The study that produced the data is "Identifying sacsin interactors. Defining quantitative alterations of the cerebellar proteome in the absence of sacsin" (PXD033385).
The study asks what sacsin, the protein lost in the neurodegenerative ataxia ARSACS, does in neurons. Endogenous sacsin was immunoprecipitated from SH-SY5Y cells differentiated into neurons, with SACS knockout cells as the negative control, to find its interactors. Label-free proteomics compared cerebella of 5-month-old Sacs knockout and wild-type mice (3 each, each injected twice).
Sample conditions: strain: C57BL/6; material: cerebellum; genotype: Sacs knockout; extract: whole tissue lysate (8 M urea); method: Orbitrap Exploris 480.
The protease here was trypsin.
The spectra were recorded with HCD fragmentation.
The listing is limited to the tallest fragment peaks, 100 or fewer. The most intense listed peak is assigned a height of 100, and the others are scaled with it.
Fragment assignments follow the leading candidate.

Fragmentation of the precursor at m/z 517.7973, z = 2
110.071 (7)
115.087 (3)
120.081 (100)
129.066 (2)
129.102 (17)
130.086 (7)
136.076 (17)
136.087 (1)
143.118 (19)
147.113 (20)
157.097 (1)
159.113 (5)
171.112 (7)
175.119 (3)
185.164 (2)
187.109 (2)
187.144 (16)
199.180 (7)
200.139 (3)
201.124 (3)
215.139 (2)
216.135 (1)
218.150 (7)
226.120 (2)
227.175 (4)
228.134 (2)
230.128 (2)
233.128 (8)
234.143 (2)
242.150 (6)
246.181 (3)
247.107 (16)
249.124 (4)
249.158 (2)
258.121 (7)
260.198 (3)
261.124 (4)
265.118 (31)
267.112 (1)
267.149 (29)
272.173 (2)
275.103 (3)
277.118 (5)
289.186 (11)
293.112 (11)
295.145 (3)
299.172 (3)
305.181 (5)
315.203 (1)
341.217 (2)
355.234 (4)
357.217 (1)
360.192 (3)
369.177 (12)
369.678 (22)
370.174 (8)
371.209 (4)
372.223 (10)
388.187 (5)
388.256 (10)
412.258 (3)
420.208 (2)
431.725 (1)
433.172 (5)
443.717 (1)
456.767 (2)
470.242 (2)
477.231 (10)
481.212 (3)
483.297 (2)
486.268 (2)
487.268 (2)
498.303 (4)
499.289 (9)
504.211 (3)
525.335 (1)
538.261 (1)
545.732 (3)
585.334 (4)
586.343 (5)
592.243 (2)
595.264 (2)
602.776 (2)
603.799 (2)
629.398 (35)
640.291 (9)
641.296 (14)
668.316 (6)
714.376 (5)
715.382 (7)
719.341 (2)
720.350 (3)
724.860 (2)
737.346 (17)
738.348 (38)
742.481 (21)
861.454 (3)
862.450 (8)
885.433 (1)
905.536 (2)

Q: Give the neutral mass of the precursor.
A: The calculation (m/z − 1.00728) × 2 returns 1033.580 Da.

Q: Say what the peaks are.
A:
147.11  y1
218.15  y2
289.19  y3
388.26  y4
629.40  y6
315.20  y6^2
742.48  y7
293.11  b2
129.10  y1-18
130.09  y1-17
200.14  y2-18
201.12  y2-17
499.29  y5-17
275.10  b2-18
388.19  b3-18
265.12  a2
242.15  internal VAA
299.17  internal QVA
341.22  internal IQV
355.23  internal IIQ
412.26  internal IQVA
136.08  immonium Y

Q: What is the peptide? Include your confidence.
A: {"EYIIQVAAK": 0.99}
Probably mixed in: FFPYGDASK (2+), giving y2 234.14, b2 295.15, y3 305.18, y4 420.21, y5 477.23, y6 640.29, y7 737.35